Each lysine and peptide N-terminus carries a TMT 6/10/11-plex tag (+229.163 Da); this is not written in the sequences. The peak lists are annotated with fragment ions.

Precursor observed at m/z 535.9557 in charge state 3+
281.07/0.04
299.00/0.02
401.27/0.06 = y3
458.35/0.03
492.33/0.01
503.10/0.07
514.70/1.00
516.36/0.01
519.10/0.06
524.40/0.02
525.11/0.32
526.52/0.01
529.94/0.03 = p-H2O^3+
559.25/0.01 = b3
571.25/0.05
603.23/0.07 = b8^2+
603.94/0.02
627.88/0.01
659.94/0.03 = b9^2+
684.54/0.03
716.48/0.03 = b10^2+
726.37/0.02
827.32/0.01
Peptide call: EAEREVM[+15.9949]DLLR - 90%
Chemical formula: C64[13C]4H117N18[15N]O23S
Mass error: +3.6 ppm
Backbone bonds with an ion: 4 of 10
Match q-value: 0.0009
Protein's organism: Homo sapiens
Measured neutral mass: 1604.845 Da

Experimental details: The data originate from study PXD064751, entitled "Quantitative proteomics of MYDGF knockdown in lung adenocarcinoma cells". Organism: Homo sapiens. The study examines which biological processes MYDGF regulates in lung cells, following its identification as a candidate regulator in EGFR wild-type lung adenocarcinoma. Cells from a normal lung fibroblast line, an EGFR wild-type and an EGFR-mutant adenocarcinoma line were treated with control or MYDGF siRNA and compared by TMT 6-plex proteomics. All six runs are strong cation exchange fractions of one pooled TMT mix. Proteins were proteolysed with trypsin. Acquisition details: instrument Orbitrap Fusion Lumos, fragmentation CID. Fragment tolerance: 0.5 m/z.